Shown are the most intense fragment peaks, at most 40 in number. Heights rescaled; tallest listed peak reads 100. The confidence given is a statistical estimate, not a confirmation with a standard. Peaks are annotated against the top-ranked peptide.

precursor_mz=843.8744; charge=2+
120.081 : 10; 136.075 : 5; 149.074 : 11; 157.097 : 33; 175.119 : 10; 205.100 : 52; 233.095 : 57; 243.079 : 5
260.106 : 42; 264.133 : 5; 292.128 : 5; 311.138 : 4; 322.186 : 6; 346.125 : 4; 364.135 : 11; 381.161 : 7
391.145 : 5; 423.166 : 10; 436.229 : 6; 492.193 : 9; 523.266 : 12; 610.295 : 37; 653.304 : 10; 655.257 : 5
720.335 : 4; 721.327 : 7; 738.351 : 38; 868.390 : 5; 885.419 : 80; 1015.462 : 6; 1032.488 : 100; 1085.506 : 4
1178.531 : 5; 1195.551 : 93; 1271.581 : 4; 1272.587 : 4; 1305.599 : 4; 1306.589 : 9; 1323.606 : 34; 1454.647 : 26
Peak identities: 175.12 y1; 322.19 y2; 436.23 y3; 523.27 y4; 610.30 y5; 738.35 y6; 885.42 y7; 1032.49 y8; 1195.55 y9; 1323.61 y10; 1454.65 y11; 233.10 b2; 364.14 b3; 492.19 b4; 655.26 b5; 720.34 y6-H2O; 721.33 y6-NH3; 868.39 y7-NH3; 1015.46 y8-NH3; 1178.53 y9-NH3; 1305.60 y10-H2O; 1306.59 y10-NH3; 653.30 y10-H2O²⁺; 346.13 b3-H2O; 205.10 a2; 260.11 int MQ; 264.13 int QY-CO; 292.13 int QY; 311.14 int YF; 391.15 int MMQ; 423.17 int MQY; 120.08 immonium F; 136.08 immonium Y
Peptide matches: {"TMMQYFFQSSNFR": "99%"}
PTMs: none
Elemental formula: C76H107N19O21S2
Theoretical neutral mass: 1685.7330 Da
Error: +0.7 ppm
Cleavages seen: 11 of 12
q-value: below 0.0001
Protein's organism: Bacillus atrophaeus
Precursor neutral mass: 1685.734 Da
Residues the ladder does not order: T1-M2

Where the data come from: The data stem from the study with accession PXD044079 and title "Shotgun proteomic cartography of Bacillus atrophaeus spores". The sample is from Bacillus atrophaeus ATCC 9372. Sample conditions: strain: ATCC 9372; material: spores; extract: SDS-PAGE single band, trypsin digest. Enzyme used for proteolysis: trypsin. Tandem mass spectra were obtained on Q Exactive HF.